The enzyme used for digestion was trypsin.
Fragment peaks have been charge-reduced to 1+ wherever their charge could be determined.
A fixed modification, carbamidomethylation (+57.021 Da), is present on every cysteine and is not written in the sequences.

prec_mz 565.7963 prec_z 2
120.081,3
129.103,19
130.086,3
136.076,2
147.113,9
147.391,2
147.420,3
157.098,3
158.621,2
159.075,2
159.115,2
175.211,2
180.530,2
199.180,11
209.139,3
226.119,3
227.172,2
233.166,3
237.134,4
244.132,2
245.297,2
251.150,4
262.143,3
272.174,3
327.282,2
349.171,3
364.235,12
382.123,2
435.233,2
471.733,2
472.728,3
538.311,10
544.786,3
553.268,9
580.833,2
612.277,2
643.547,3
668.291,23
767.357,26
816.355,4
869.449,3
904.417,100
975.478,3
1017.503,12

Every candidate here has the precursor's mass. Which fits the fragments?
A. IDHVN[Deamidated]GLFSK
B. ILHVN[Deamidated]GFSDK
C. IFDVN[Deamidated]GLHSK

Result: B, ILHVN[Deamidated]GFSDK. Matched b and y ions stand at 2 for A, 12 for B and 2 for C.

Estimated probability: 99%
Fragment ions: 904.417 is y8 | 767.357 is y7 | 668.291 is y6 | 129.103 is y1-H2O | 1017.503 is y9 | 364.235 is b3 | 199.180 is a2 | 553.268 is y5 | 147.113 is y1 | 251.150 is int LH | 237.134 is int HV | 349.171 is y3 | 209.139 is int HV-CO | 869.449 is b8 | 262.143 is y2 | 120.081 is immonium F | 130.086 is y1-NH3 | 435.233 is b8(2+) | 227.172 is b2 | 244.132 is y2-H2O